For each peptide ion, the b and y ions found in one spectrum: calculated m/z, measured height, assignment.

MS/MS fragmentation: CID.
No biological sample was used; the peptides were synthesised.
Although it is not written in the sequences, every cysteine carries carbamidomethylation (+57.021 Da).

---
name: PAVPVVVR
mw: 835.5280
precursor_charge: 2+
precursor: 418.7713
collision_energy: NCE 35
x: [169.10, 175.12, 268.17, 285.19, 334.73, 373.26, 472.32, 569.38, 668.45, 739.48]
int: [380, 30, 400, 40, 70, 10, 20, 1000, 150, 40]
annotation: ["b(2)", "y(1)", "b(3)", "y(5)(2+)", "y(6)(2+)", "y(3)", "y(4)", "y(5)", "y(6)", "y(7)"]

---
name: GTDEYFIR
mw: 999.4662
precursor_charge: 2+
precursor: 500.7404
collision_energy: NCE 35
x: [159.08, 175.12, 274.10, 288.20, 403.15, 421.71, 435.27, 472.23, 566.21, 598.33, 713.28, 727.38, 826.36, 842.40]
int: [120, 220, 70, 300, 320, 280, 740, 50, 350, 830, 190, 280, 440, 1000]
annotation: ["b(2)", "y(1)", "b(3)", "y(2)", "b(4)", "y(6)(2+)", "y(3)", "y(7)(2+)", "b(5)", "y(4)", "b(6)", "y(5)", "b(7)", "y(6)"]

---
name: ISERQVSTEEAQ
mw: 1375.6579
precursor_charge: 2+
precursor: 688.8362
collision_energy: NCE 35
x: [201.12, 218.11, 330.17, 347.16, 400.72, 451.24, 476.20, 486.27, 515.76, 524.26, 577.25, 580.28, 588.78, 614.33, 615.80, 632.29, 664.28, 713.39, 763.35, 800.43, 891.41, 901.47, 1030.52, 1047.51, 1159.56, 1176.55, 1230.60]
int: [20, 100, 40, 60, 10, 40, 120, 70, 10, 70, 160, 280, 120, 240, 670, 110, 530, 1000, 100, 270, 30, 430, 470, 40, 560, 30, 970]
annotation: ["b(2)", "y(2)", "b(3)", "y(3)", "b(7)(2+)", "b(8)(2+)", "y(4)", "b(4)", "b(9)(2+)", "y(9)(2+)", "y(5)", "b(10)(2+)", "y(10)(2+)", "b(5)", "b(11)(2+)", "y(11)(2+)", "y(6)", "b(6)", "y(7)", "b(7)", "y(8)", "b(8)", "b(9)", "y(9)", "b(10)", "y(10)", "b(11)"]

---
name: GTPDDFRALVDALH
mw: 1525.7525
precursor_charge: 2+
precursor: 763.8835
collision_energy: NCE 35
x: [269.16, 340.20, 369.71, 371.16, 430.70, 455.22, 486.18, 487.24, 521.30, 536.77, 554.29, 578.81, 594.29, 629.81, 633.25, 636.32, 667.38, 684.85, 686.35, 735.37, 738.41, 789.35, 860.39, 894.52, 973.47, 1041.58, 1072.54, 1156.61, 1187.57, 1258.61, 1368.69, 1371.69]
int: [60, 180, 10, 20, 150, 120, 40, 20, 250, 10, 100, 160, 20, 40, 60, 40, 120, 1000, 150, 260, 120, 60, 50, 60, 140, 170, 310, 30, 460, 180, 10, 850]
annotation: ["y(2)", "y(3)", "y(7)(2+)", "b(4)", "b(8)(2+)", "y(4)", "b(5)", "b(9)(2+)", "y(9)(2+)", "b(10)(2+)", "y(5)", "y(10)(2+)", "b(11)(2+)", "b(12)(2+)", "b(6)", "y(11)(2+)", "y(6)", "y(12)(2+)", "b(13)(2+)", "y(13)(2+)", "y(7)", "b(7)", "b(8)", "y(8)", "b(9)", "y(9)", "b(10)", "y(10)", "b(11)", "b(12)", "y(12)", "b(13)"]

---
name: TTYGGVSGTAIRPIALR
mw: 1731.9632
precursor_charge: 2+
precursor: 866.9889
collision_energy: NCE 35
x: [359.24, 455.30, 505.83, 534.34, 569.38, 577.85, 579.28, 627.39, 655.90, 666.31, 684.41, 725.48, 765.94, 779.93, 816.47, 824.38, 838.56, 909.60, 1008.50, 1067.67, 1154.70, 1164.60, 1374.74, 1445.77, 1530.88, 1558.86]
int: [69, 69, 34, 138, 1000, 138, 34, 69, 103, 69, 103, 69, 138, 69, 172, 103, 69, 69, 103, 34, 103, 483, 69, 69, 241, 448]
annotation: ["y(3)", "y(8)(2+)", "y(9)(2+)", "y(10)(2+)", "y(5)", "y(11)(2+)", "b(6)", "y(12)(2+)", "y(13)(2+)", "b(7)", "y(14)(2+)", "y(6)", "y(15)(2+)", "b(16)(2+)", "y(16)(2+)", "b(9)", "y(7)", "y(8)", "b(11)", "y(10)", "y(11)", "b(12)", "b(14)", "b(15)", "y(15)", "b(16)"]

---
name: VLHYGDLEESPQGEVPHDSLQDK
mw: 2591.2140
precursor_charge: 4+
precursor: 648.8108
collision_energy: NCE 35
x: [350.22, 399.71, 421.70, 451.55, 464.23, 470.23, 483.90, 513.28, 519.76, 528.75, 555.93, 572.27, 584.29, 590.31, 598.94, 612.80, 620.80, 629.97, 636.64, 668.31, 676.83, 684.83, 685.33, 725.35, 748.34, 768.87, 777.86, 794.03, 798.41, 816.04, 827.39, 831.72, 833.39, 842.40, 897.91, 927.46, 939.45, 1011.97, 1056.50, 1143.53]
int: [10, 10, 10, 20, 90, 30, 1000, 240, 70, 140, 50, 210, 10, 20, 20, 180, 50, 20, 50, 30, 70, 20, 50, 970, 10, 270, 10, 20, 50, 40, 10, 20, 190, 10, 10, 100, 30, 10, 60, 120]
annotation: ["b(3)", "b(7)(2+)", "y(7)(2+)", "y(12)(3+)", "b(8)(2+)", "y(8)(2+)", "y(13)(3+)", "b(4)", "y(9)(2+)", "b(9)(2+)", "y(15)(3+)", "b(10)(2+)", "y(10)(2+)", "y(5)", "y(16)(3+)", "y(11)(2+)", "b(11)(2+)", "b(17)(3+)", "y(17)(3+)", "b(18)(3+)", "y(12)(2+)", "b(12)(2+)", "b(6)", "y(13)(2+)", "y(20)(3+)", "y(14)(2+)", "b(14)(2+)", "y(21)(3+)", "b(7)", "b(22)(3+)", "b(15)(2+)", "y(22)(3+)", "y(15)(2+)", "y(7)", "y(16)(2+)", "b(8)", "y(8)", "y(18)(2+)", "b(9)", "b(10)"]

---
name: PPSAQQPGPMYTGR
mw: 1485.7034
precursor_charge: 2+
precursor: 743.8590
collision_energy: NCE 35
x: [282.14, 333.19, 353.18, 439.71, 481.24, 496.25, 609.30, 695.33, 706.35, 724.34, 763.37, 781.37, 860.43, 878.42, 991.47, 1006.48, 1134.54, 1154.53, 1205.57, 1255.58, 1292.61, 1312.60, 1389.66]
int: [20, 20, 40, 10, 70, 60, 180, 250, 10, 50, 20, 80, 10, 1000, 40, 150, 70, 20, 60, 10, 90, 20, 30]
annotation: ["b(3)", "y(3)", "b(4)", "y(8)(2+)", "b(5)", "y(4)", "b(6)", "y(13)(2+)", "b(7)", "y(6)", "b(8)", "y(7)", "b(9)", "y(8)", "b(10)", "y(9)", "y(10)", "b(11)", "y(11)", "b(12)", "y(12)", "b(13)", "y(13)"]

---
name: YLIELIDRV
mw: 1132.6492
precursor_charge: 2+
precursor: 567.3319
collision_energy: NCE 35
x: [274.19, 277.15, 389.21, 390.24, 429.26, 485.80, 502.30, 508.79, 519.28, 615.38, 632.37, 744.43, 745.45, 857.51, 860.48, 1016.58]
int: [70, 350, 150, 170, 150, 30, 370, 1000, 200, 220, 150, 340, 220, 430, 20, 100]
annotation: ["y(2)", "b(2)", "y(3)", "b(3)", "y(7)(2+)", "y(8)(2+)", "y(4)", "b(8)(2+)", "b(4)", "y(5)", "b(5)", "y(6)", "b(6)", "y(7)", "b(7)", "b(8)"]

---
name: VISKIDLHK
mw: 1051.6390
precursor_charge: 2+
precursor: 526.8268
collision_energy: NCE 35
x: [213.16, 284.17, 300.19, 377.23, 397.26, 420.75, 428.29, 453.77, 477.29, 512.28, 541.37, 625.37, 656.40, 753.46, 769.48, 840.49, 906.54, 953.58]
int: [190, 50, 50, 30, 470, 930, 50, 210, 320, 180, 80, 370, 710, 120, 120, 1000, 330, 20]
annotation: ["b(2)", "y(2)", "b(3)", "y(6)(2+)", "y(3)", "y(7)(2+)", "b(4)", "b(8)(2+)", "y(8)(2+)", "y(4)", "b(5)", "y(5)", "b(6)", "y(6)", "b(7)", "y(7)", "b(8)", "y(8)"]

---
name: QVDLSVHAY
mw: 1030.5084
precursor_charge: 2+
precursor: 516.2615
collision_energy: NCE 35
x: [182.08, 390.18, 402.70, 425.72, 489.25, 576.28, 689.36, 804.39]
int: [87, 217, 87, 174, 261, 1000, 87, 217]
annotation: ["y(1)", "y(3)", "y(7)(2+)", "b(8)(2+)", "y(4)", "y(5)", "y(6)", "y(7)"]